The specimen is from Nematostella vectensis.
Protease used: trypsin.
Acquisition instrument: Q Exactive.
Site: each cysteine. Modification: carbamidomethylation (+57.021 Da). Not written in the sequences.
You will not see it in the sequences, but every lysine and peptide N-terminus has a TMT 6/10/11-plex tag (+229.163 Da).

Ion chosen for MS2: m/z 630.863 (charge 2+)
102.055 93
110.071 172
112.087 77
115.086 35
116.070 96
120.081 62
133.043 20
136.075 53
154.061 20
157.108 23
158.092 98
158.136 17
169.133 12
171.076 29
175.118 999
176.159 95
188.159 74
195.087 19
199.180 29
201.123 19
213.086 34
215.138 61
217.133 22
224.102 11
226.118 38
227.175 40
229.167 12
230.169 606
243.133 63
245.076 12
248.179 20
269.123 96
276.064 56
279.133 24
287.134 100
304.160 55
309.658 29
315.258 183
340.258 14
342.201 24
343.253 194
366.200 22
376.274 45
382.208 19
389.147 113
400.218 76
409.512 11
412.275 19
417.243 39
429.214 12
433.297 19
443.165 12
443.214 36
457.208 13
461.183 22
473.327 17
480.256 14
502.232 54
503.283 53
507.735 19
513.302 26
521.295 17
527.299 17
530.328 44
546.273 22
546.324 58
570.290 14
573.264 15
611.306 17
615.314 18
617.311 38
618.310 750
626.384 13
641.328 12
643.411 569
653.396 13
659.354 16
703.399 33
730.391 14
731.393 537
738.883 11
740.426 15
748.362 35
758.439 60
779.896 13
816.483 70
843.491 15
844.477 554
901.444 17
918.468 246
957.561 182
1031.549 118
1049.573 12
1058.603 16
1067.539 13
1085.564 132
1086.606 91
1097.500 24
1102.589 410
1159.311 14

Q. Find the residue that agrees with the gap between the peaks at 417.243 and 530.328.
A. The residue matching the gap of 113.085 is leucine or isoleucine (L/I), residue mass 113.084.

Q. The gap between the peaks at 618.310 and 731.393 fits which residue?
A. The gap amounts to 113.083; the matching residue is leucine or isoleucine (L/I) at residue mass 113.084.

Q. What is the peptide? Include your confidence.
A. ICDLLLER, probability 0.99

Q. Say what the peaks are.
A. E immonium (102.055); R-NH3 immonium (112.087); C(cam) immonium (133.043); y1-H2O+ (157.108); y1-NH3+ (158.092); y1+ (175.118); LL-CO internal (199.180); LE-CO internal (215.138); LL internal (227.175); tag ion (230.169); LE internal (243.133); CD internal (276.064); y2-NH3+ (287.134); y2+ (304.160); a1+ (315.258); LLL internal (340.258); DLL internal (342.201); b1+ (343.253); CDL internal (389.147); y3-NH3+ (400.218); y3+ (417.243); CDLL internal (502.232); b2+ (503.283); y4-NH3+ (513.302); y4+ (530.328); b3+ (618.310); y5-NH3+ (626.384); y5+ (643.411); a4+ (703.399); b4+ (731.393); y6-H2O+ (740.426); y6+ (758.439); a5+ (816.483); b5+ (844.477); y7-NH3+ (901.444); y7+ (918.468); b6+ (957.561); a7+ (1058.603); b7+ (1086.606)

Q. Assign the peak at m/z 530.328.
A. m/z 530.328 is y4+: the last 4 residues (LLER), charge 1+.